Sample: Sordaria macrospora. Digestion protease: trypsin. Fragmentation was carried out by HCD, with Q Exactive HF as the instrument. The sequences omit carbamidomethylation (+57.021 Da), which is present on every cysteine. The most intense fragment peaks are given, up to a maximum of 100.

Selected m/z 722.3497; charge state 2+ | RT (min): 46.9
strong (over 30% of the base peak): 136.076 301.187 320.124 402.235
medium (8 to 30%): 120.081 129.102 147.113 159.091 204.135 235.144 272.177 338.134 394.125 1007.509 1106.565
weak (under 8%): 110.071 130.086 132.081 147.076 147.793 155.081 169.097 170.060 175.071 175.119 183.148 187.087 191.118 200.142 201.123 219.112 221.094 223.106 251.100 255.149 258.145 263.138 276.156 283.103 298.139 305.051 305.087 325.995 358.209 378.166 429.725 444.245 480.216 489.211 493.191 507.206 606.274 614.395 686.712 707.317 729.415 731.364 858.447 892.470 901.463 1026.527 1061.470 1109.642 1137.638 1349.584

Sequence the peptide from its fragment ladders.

The precursor at m/z 722.3497 with charge 2+ has a neutral mass of 1442.685 Da.

y fragments, read from the C-terminus, starting with one water and one proton (19.018):
y1 147.113: +128.095 = K
y2 204.135: +57.022 = G
y3 301.187: +97.052 = P
y4 402.235: +101.048 = T
y 729.415: +327.180 = residues left unassigned
y 892.470: +163.055 = Y
y 1007.509: +115.039 = D
y 1106.565: +99.056 = V
Last y ion to MH+: 337.13 = residues left unassigned

Here is the b series, read from the N-terminus and starting from a proton (1.007):
b2 175.071: +174.064 = possibly S + S
b3 338.134: +163.063 = Y

Reading, N- to C-terminus: <174.064>YVDY<327.180>TPGK (unresolved stretches are given as masses).

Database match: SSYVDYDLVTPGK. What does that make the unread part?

174.064 = SS (calculated 174.064)
327.180 = DLV (calculated 327.179)
Calculated mass 1442.693 Da; observed 1442.685 Da.

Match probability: 99%
What each peak is: y1-H2O at 129.102 | y1-NH3 at 130.086 | immonium Y at 136.076 | a2 at 147.076 | y1 at 147.113 | internal-PG at 155.081 | b2 at 175.071 | internal-VT at 201.123 | y2 at 204.135 | internal-SY-CO at 223.106 | internal-YV-CO at 235.144 | internal-SY at 251.100 | internal-YV at 263.138 | y3 at 301.187 | b3-H2O at 320.124 | b3 at 338.134 | internal-YVD at 378.166 | internal-DYD at 394.125 | y4 at 402.235 | internal-VDYD at 493.191 | internal-DYDL at 507.206 | y7 at 729.415 | y8 at 892.470 | y9 at 1007.509 | y10 at 1106.565